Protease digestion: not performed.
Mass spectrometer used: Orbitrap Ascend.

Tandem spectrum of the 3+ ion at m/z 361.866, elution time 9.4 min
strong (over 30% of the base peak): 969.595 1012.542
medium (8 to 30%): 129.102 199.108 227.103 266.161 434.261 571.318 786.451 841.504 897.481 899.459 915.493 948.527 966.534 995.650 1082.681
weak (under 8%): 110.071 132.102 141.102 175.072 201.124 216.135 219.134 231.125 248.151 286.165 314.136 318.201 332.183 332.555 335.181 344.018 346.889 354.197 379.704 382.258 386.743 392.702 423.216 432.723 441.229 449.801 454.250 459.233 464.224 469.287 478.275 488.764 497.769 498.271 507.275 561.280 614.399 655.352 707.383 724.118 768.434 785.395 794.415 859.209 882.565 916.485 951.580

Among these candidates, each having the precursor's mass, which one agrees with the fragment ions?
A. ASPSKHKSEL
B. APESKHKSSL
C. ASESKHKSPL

The answer is B.

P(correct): 99%
Peak labels:
132.102  y1 +L
219.134  y2 +S
434.261  y4 +KS
571.318  y5 +H
286.165  y5++
786.451  y7 +SK
915.493  y8 +E
1012.542  y9 +P
201.124  y2-H2O
768.434  y7-H2O
897.481  y8-H2O
497.769  y9-H2O++
141.102  a2
314.136  internal-PES
707.383  internal-PESKHK
110.071  Imm-H